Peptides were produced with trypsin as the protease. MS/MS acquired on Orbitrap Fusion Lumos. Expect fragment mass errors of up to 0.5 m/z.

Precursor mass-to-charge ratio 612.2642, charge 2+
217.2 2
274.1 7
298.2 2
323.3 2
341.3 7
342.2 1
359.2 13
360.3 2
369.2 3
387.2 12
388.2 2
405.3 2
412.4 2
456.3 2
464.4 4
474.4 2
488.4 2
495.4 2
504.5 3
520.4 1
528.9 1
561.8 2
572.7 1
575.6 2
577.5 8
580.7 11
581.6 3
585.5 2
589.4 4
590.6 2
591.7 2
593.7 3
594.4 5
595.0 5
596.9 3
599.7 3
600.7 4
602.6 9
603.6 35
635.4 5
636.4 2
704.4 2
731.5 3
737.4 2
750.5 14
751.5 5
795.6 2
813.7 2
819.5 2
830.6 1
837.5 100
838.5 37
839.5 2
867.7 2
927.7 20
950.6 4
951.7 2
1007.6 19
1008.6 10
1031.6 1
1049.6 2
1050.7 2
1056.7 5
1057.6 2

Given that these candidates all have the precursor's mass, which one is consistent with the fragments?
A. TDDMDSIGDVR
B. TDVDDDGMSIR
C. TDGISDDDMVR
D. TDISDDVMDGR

C, TDGISDDDMVR. Matched b and y ions per candidate: 8 for A, 5 for B, 17 for C and 6 for D.

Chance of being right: 0.99
Identified fragments:
- 635.4: y5
- 750.5: y6
- 837.5: y7
- 1007.6: y9
- 504.5: y9^2
- 217.2: b2
- 387.2: b4
- 589.4: b6
- 1049.6: b10
- 369.2: b4-H2O
- 359.2: a4
- 603.6: precursor-H2O^2
- 388.2: b4 iso1
- 636.4: y5 iso1
- 751.5: y6 iso1
- 838.5: y7 iso1
- 1008.6: y9 iso1
- 1050.7: b10 iso1